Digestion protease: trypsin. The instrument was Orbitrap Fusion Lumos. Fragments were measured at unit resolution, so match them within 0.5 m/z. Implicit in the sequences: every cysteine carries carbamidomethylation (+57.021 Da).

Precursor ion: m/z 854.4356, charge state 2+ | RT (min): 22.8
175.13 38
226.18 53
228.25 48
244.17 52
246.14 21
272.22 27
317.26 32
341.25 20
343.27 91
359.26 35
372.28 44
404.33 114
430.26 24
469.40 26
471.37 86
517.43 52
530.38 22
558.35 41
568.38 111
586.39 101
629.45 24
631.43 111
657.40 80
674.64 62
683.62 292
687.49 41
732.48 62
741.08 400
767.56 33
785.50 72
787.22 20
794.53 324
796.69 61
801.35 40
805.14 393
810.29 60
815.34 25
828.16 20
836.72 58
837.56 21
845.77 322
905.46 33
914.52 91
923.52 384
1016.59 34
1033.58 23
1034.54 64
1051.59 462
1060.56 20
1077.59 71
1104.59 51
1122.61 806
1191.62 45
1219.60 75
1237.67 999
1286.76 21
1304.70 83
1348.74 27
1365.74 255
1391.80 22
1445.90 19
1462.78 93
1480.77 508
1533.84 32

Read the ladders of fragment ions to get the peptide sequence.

The precursor at m/z 854.4356, charge 2+, has a neutral mass of 1706.857 Da.

y ions: C-terminus first, starting mass water plus a proton (19.018):
y1 175.13: +156.11 = R
y2 246.14: +71.01 = A
y3 317.26: +71.12 = A
y4 404.33: +87.07 = S
y5 517.43: +113.10 = L/I
y6 631.43: +114.00 = N
y7 794.53: +163.10 = Y
y8 923.52: +128.99 = E
y9 1051.59: +128.07 = K/Q
y10 1122.61: +71.02 = A
y11 1237.67: +115.06 = D
y12 1365.74: +128.07 = K/Q
y13 1480.77: +115.03 = D
Delta mass, final y ion to intact peptide (MH+): 227.09 = a gap that fits A + R, or K/Q + V, or L/I + N (order open)

In the b series, reading runs from the N-terminus and begins at a proton (1.007):
b ion 343.27: +342.26 = a gap that fits R + W (order open)
b ion 471.37: +128.10 = K/Q
b ion 586.39: +115.02 = D
b ion 657.40: +71.01 = A
b ion 785.50: +128.10 = K/Q
b ion 914.52: +129.02 = E
b ion 1077.59: +163.07 = Y
b ion 1191.62: +114.03 = N
b ion 1304.70: +113.08 = L/I
b ion 1391.80: +87.10 = S
b ion 1462.78: +70.98 = A
b ion 1533.84: +71.06 = A
Interval from the last b ion to the full peptide (MH+ less H2O): 156.01 = R

These steps get as far as <gap 227.09>D(K/Q)DA(K/Q)EYNLSAAR, leaving the gaps open. I and L are not distinguished.

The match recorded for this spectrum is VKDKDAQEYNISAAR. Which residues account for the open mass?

VK weighs 227.163, for the gap of 227.09.
Its calculated mass is 1706.859 Da, and the precursor gives 1706.857.

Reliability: 99%
Fragment assignments: 175.13 -> y1, 246.14 -> y2, 317.26 -> y3, 404.33 -> y4, 517.43 -> y5, 631.43 -> y6, 794.53 -> y7, 923.52 -> y8, 1051.59 -> y9, 1122.61 -> y10, 1237.67 -> y11, 1365.74 -> y12, 683.62 -> y12++, 1480.77 -> y13, 741.08 -> y13++, 805.14 -> y14++, 343.27 -> b3, 471.37 -> b4, 586.39 -> b5, 657.40 -> b6, 785.50 -> b7, 914.52 -> b8, 1077.59 -> b9, 1191.62 -> b10, 1304.70 -> b11, 1391.80 -> b12, 1462.78 -> b13, 1533.84 -> b14, 905.46 -> y8-H2O, 1033.58 -> y9-H2O, 1034.54 -> y9-NH3, 1104.59 -> y10-H2O, 1219.60 -> y11-H2O, 1348.74 -> y12-NH3, 568.38 -> b5-H2O, 1060.56 -> b9-NH3, 1286.76 -> b11-H2O, 1445.90 -> b13-NH3, 558.35 -> a5, 629.45 -> a6, 845.77 -> precursor-H2O++